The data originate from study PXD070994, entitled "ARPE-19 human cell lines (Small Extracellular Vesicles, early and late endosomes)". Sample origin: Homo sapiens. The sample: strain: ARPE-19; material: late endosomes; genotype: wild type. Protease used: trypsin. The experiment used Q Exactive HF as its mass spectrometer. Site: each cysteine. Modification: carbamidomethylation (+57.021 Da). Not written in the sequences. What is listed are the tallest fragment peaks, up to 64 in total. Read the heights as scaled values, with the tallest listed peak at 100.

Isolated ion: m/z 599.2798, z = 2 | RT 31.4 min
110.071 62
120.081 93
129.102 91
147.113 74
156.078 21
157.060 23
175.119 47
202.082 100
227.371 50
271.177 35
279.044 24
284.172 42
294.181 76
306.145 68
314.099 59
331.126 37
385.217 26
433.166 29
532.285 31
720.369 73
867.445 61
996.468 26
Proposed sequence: SNEFSTFTHK
Confidence: 99%
Modifications: none; Error: -1.0 ppm; Bond coverage: 7 of 9; Order not shown by the fragments: S1-N2, S5-T6
Annotated peaks: 110.071 (imm H); 120.081 (imm F); 129.102 (y1-H2O+); 147.113 (y1+); 202.082 (b2+); 284.172 (y2+); 314.099 (b3-NH3+); 331.126 (b3+); 385.217 (y3+); 532.285 (y4+); 720.369 (y6+); 867.445 (y7+); 996.468 (y8+)